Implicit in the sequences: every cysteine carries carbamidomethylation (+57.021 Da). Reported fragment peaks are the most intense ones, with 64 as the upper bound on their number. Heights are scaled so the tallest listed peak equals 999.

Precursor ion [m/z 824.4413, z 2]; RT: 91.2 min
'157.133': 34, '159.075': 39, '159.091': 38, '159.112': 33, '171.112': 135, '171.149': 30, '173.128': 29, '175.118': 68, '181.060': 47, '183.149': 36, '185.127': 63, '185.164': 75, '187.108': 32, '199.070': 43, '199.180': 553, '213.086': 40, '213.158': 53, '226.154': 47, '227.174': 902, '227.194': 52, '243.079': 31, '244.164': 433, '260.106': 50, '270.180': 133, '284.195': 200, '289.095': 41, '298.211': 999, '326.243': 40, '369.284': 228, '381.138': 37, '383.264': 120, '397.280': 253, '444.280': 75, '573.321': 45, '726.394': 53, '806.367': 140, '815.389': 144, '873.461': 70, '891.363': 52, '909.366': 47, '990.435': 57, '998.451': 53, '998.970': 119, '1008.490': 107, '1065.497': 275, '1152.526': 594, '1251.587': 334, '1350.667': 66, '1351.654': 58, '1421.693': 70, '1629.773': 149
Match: LIAVVSGFCQESLPK [99%]
Chemical formula: C74H122N18O22S | Share of listed intensity explained: 76% | Cleavages seen: 8 of 14 | Residues the ladder does not order: G7-Q10, S12-L13, P14-K15
Matched peaks: 157.13 internal-IA-CO, 159.11 internal-VS-CO, 171.11 internal-AV, 185.13 internal-IA, 187.11 internal-VS, 199.18 a(2), 226.15 y(2)-H2O, 227.17 b(2), 244.16 y(2), 270.18 internal-AVV, 284.20 internal-IAV, 289.10 internal-CQ, 298.21 b(3), 369.28 a(4), 383.26 internal-IAVV, 397.28 b(4), 444.28 y(4), 573.32 y(5), 1065.50 y(9), 1152.53 y(10), 1251.59 y(11), 1350.67 y(12), 1421.69 y(13)

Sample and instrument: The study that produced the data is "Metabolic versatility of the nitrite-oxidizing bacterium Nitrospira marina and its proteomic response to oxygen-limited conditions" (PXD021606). The sample was obtained from Nitrospira marina Nb-295. Conditions of this sample: strain: Nb-295; material: cells. Proteins were digested with trypsin. The mass spectrometer was Q Exactive.